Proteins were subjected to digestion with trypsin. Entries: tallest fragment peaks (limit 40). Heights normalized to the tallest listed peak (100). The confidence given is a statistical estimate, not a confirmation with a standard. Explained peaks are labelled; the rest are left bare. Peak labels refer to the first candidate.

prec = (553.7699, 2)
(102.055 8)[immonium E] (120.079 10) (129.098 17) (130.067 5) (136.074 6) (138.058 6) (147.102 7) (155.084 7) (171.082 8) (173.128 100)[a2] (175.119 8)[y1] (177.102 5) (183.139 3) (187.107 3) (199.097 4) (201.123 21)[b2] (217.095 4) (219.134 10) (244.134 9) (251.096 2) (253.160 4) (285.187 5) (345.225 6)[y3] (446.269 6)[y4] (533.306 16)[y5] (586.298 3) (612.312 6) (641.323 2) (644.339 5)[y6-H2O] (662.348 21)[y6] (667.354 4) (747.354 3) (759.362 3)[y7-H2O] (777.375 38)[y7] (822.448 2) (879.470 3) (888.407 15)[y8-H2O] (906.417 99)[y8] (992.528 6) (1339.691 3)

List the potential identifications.
SIEDESTGLR
Reliability: 99%

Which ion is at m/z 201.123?
Peak at m/z 201.123, assigned b2: the first 2 residues (SI), charge 1+.

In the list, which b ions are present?
b2.

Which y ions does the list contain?
y1, y3, y4, y5, y6, y7 and y8.